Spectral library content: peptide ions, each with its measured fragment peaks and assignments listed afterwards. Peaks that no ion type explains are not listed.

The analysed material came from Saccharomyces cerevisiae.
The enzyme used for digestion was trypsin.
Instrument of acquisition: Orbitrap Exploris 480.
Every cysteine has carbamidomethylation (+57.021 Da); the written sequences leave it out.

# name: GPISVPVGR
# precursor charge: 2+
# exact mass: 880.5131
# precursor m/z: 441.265
m/z,Relative,ion
112.0872,5,imm(R-17)
127.0866,33,a2
155.0816,69,b2
158.0929,4,y1-17
175.1192,36,y1
232.1413,3,y2
240.1717,7,a3
268.1656,4,b3
298.1768,4,int(PIS)
337.1861,6,b4-18
411.2360,10,y4-17
428.2611,60,y4
432.2601,5,precursor-18^2
527.3292,17,y5
614.3617,100,y6
727.4478,34,y7
Conf.: 0.99

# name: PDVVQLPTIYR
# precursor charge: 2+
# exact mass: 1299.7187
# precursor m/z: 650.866
m/z,Relative,ion
101.0712,5,imm(Q)
136.0761,7,imm(Y)
175.1195,13,y1
181.0990,3,int(PT-18)
185.0920,13,a2
199.1089,3,int(PT)
213.0870,81,b2
228.1352,7,int(VQ)
284.1594,11,a3
294.1824,3,int(LPT-18)
312.1553,64,b3
312.1896,4,int(LPT)
321.1538,3,y2-17
327.2049,3,int(VVQ)
338.1833,3,y2
383.2290,13,a4
411.2210,17,b4
535.2847,3,y4-17
539.2822,9,b5
552.3179,4,y4
631.3537,5,y5-18
632.3398,11,y5-17
762.4512,53,y6
872.4964,5,y7-18
873.4744,11,y7-17
890.5094,100,y7
989.5776,66,y8
1071.6217,4,y9-17
1088.6450,25,y9
1203.6722,34,y10
Conf.: 0.99

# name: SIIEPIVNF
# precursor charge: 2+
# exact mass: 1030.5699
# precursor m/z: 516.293
m/z,Relative,ion
120.0808,60,imm(F)
166.0864,43,y1
173.1286,100,a2
183.1491,33,int(PI-28)
185.1650,3,int(IV-28)
186.1237,2,int(VN-28)
199.1813,1,int(II-28)
201.1235,46,b2
209.0924,2,int(EP-18)
211.1443,38,int(PI)
213.1608,2,int(IV)
214.1191,14,int(VN)
215.1400,5,int(IE-28)
227.1040,2,int(EP)
227.1744,2,int(II)
243.1340,21,int(IE)
262.1199,4,y2-18
263.1028,24,y2-17
280.1299,20,y2
296.1974,4,b3-18
310.2132,21,int(PIV)
314.2080,19,b3
322.1773,3,int(IEP-18)
340.1863,24,int(IEP)
356.2201,2,int(IIE)
362.1703,5,y3-17
415.2552,4,a4
424.2574,11,int(PIVN)
425.2426,9,b4-18
439.2568,3,int(EPIV)
443.2498,15,b4
453.2724,8,int(IIEP)
512.3081,3,a5
522.2919,5,b5-18
540.3038,14,b5
572.3105,4,y5-17
589.3350,12,y5
625.3886,3,a6
635.3797,2,b6-18
653.3840,10,b6
Conf.: 0.99

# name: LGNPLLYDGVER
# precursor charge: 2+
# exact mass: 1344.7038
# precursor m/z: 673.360
m/z,Relative,ion
136.0759,22,imm(Y)
171.1135,16,b2
175.1190,27,y1
183.1494,21,int(PL-28)
199.1803,16,int(LL-28)
211.1441,25,int(PL)
227.1762,12,int(LL)
285.1558,16,b3
324.2278,11,int(PLL)
325.1861,10,int(NPL)
382.2083,13,b4
460.2519,43,y4
495.2895,10,b5
531.2890,24,y9^2
575.2768,24,y5
738.3417,65,y6
851.4262,100,y7
964.5083,33,y8
1061.5656,76,y9
1232.6263,12,y11
Conf.: 0.99

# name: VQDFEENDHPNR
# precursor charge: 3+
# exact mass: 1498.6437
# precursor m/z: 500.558
m/z,Relative,ion
102.0550,17,imm(E)
110.0714,44,imm(H)
120.0810,48,imm(F)
175.1187,26,y1
211.1072,13,b2-17
228.1344,18,b2
262.1424,18,y4^2
386.2141,100,y3
432.1854,18,y7-18^2
496.7163,16,y8-18^2
505.7251,16,y8^2
523.2770,65,y4
579.2459,26,y9^2
638.3013,22,y5
691.7864,16,y11-18^2
692.2879,26,y11-17^2
752.3428,27,y6
881.3781,26,y7
1010.4233,30,y8
Conf.: 0.90